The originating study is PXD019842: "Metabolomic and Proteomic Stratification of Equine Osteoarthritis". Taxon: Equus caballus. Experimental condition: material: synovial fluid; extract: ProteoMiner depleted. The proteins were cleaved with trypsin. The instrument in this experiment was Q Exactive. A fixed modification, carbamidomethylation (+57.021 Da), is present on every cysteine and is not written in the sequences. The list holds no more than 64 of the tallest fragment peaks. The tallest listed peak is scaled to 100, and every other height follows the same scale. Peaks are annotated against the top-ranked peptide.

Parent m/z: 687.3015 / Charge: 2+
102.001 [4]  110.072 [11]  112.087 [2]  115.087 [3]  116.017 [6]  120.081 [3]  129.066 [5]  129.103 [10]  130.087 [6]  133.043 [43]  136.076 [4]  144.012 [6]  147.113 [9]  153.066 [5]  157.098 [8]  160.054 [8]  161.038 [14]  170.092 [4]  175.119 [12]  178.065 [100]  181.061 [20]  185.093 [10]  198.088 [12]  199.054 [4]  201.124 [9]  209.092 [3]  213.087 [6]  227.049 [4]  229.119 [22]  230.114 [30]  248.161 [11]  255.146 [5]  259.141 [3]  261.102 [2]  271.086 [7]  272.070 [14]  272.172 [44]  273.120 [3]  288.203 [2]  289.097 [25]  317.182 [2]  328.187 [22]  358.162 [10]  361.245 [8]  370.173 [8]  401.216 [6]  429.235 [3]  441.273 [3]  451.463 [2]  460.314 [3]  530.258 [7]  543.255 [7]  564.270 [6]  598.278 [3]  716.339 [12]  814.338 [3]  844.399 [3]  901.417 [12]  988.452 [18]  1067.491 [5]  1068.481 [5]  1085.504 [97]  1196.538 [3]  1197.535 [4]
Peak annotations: 175.119 y1 +R; 272.172 y2 +P; 401.216 y3 +E; 530.258 y4 +E; 716.339 y5 +W; 844.399 y6 +Q; 901.417 y7 +G; 988.452 y8 +S; 1085.504 y9 +P; 543.255 y9^2+; 289.097 b2 +CQ; 255.146 y2-NH3; 1067.491 y9-H2O; 1068.481 y9-NH3; 1196.538 y10-NH3; 598.278 y10-H2O^2+; 271.086 b2-H2O; 272.070 b2-NH3; 133.043 a1; 261.102 a2; 157.098 int. PS-CO; 185.093 int. PS; 273.120 int. SGQ; 370.173 int. QPSG; 112.087 immonium R-NH3; 1197.535 y10-NH3 iso1
Possible sequences:
#1 CQPSGQWEEPR - 99%
Modifications: only the fixed ones | Elemental formula: C57H84N18O20S | Calculated monoisotopic mass: 1372.5830 Da | Mass error: +4.0 ppm | Cleavages seen: 9 of 10 | Organism: Equus caballus | Neutral mass: 1372.588 Da | Order not fixed by the main ion series: C1-Q2